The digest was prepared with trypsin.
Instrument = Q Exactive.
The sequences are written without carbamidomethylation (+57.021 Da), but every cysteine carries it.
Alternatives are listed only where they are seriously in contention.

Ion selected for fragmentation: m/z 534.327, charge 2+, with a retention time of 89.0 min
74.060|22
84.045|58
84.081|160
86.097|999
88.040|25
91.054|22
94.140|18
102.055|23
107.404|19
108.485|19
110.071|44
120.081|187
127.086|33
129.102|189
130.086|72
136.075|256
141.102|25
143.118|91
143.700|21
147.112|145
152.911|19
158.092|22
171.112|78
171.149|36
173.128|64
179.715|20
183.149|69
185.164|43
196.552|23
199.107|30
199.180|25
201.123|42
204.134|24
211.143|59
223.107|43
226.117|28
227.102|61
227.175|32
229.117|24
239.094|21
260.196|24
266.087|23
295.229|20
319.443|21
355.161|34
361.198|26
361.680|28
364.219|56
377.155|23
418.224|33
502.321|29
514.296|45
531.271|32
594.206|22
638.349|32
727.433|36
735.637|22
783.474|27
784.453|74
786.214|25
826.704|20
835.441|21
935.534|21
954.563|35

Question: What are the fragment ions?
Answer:
- y1 +K, 147.11
- y2 +L, 260.20
- y4 +EL, 502.32
- y6 +PQ, 727.43
- y6++, 364.22
- y7 +G, 784.45
- y9 +GL, 954.56
- b2 +LG, 171.11
- y1-H2O, 129.10
- y1-NH3, 130.09
- a2, 143.12
- internal LL-CO, 199.18
- internal PQ, 226.12
- internal LL, 227.18
- internal PQE, 355.16
- imm(E-H2O), 84.05
- imm(K-NH3), 84.08
- imm(L/I), 86.10
- imm(E), 102.06

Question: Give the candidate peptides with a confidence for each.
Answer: LGLGPQELLK, 99%

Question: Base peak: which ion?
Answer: m/z 86.097 corresponds to imm(L/I), i.e. the immonium ion of leucine or isoleucine.